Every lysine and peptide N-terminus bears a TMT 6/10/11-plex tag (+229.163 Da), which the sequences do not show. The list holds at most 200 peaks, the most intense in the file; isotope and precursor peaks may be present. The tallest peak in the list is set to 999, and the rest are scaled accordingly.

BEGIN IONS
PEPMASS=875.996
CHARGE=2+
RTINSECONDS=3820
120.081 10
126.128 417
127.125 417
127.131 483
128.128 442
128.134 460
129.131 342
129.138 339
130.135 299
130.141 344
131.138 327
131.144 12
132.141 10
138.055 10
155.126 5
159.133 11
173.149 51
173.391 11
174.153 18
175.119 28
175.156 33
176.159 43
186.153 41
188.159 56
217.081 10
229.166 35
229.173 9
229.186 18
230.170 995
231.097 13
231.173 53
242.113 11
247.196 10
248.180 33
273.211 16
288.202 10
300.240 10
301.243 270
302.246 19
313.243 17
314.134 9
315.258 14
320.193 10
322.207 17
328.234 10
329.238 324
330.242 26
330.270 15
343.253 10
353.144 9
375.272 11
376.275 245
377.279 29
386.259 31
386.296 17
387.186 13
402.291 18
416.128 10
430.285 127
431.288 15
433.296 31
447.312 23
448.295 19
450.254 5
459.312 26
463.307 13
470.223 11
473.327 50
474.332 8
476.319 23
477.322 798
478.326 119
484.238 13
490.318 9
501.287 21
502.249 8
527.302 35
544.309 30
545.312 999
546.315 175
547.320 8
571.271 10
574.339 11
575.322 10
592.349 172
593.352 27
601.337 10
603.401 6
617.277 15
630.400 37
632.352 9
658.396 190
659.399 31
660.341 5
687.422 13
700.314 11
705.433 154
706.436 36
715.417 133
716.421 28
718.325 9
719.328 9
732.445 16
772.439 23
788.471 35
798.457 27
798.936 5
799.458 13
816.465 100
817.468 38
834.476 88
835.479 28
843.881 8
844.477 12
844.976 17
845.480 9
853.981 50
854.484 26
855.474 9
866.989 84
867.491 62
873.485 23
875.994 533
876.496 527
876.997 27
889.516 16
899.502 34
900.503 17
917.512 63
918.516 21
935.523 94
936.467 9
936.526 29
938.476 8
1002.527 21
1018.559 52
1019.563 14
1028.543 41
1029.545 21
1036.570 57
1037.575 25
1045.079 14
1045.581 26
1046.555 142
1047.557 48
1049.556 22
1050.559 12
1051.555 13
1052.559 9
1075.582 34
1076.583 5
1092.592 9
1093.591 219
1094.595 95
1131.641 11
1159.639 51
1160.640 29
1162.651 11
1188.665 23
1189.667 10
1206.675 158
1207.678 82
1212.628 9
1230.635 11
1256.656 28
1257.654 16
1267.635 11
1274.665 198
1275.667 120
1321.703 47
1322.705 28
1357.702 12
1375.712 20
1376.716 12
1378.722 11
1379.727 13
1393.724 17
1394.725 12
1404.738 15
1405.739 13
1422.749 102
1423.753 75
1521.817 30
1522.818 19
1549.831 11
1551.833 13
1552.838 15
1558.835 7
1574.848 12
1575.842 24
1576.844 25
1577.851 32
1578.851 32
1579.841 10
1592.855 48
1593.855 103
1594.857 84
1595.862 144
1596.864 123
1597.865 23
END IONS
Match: VTDIGTTELDTK (0.99)
Modifications: only the fixed ones; Chemical formula: C70[13C]8H133N15[15N]2O27; Explained intensity: 85%; Backbone bonds with an ion: 11 of 11; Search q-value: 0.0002; From protein: Ankyrin 2, isoform U (Ank2, M9MRX4); Protein's organism: Drosophila melanogaster; Measured neutral mass: 1749.977 Da
Marked peaks: b3 = 545.312; intact tag = 230.170; y2 = 477.322; p 2+ = 875.994; p 2+ isotope = 876.496; reporter = 127.131; reporter = 128.134; reporter = 128.128; reporter = 127.125; reporter = 126.128; reporter = 130.141; reporter = 129.131; reporter = 129.138; reporter = 131.138; b1 = 329.238; reporter = 130.135; a1 = 301.243; y1 = 376.275; y8 = 1093.591; b10 = 1274.665; b4 = 658.396; b3 isotope = 546.315; y3 = 592.349; y9 = 1206.675; y4 = 705.433; b8 = 1046.555; b5 = 715.417; b2 = 430.285; b10 isotope = 1275.667; y2 isotope = 478.326; y11 = 1422.749; b6 = 816.465; y8 isotope = 1094.595; y6 = 935.523; y5 = 834.476; p-H2O 2+ = 866.989; y9 isotope = 1207.678; y11 isotope = 1423.753; b7 = 917.512; p-H2O 2+ isotope = 867.491; y7 = 1036.570; intact tag isotope = 231.173; y7-H2O = 1018.559; b9 = 1159.639; b8 isotope = 1047.557; y10 = 1321.703; b8-H2O = 1028.543; b6 isotope = 817.468; a4 = 630.400; y4 isotope = 706.436; a6 = 788.471; b3-H2O = 527.302; y8-H2O = 1075.582; b7-H2O = 899.502; b4 isotope = 659.399; y6 isotope = 936.526; y1 isotope = 377.279; b9 isotope = 1160.640; b10-H2O = 1256.656; y10 isotope = 1322.705; y5 isotope = 835.479; b5 isotope = 716.421; b6-H2O = 798.457; p 2+ 2nd isotope = 876.997; y3 isotope = 593.352; b1 isotope = 330.242; y2-H2O = 459.312; y7 isotope = 1037.575; y9-H2O = 1188.665; b7 isotope = 918.516; b8-H2O isotope = 1029.545; b11 = 1375.712; a1 isotope = 302.246; a2 = 402.291; b7-H2O isotope = 900.503; a7 = 889.516; b10-H2O isotope = 1257.654; y11-H2O = 1404.738; b2 isotope = 431.288; y7-H2O isotope = 1019.563; internal-TDIG = 387.186; y4-H2O = 687.422; internal-TE = 231.097; y11-H2O isotope = 1405.739; b6-H2O isotope = 799.458; reporter = 131.144; b11 isotope = 1376.716; b11-H2O = 1357.702; y3-H2O = 574.339; a9 = 1131.641; y9-H2O isotope = 1189.667; y3-NH3 = 575.322; reporter isotope = 132.141; internal-TD = 217.081; b3 2nd isotope = 547.320; y8-H2O isotope = 1076.583

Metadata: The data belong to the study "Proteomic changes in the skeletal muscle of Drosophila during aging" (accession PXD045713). The sample material stems from Drosophila melanogaster. The protease used was trypsin. Note that the data were acquired on Orbitrap Fusion with HCD fragmentation.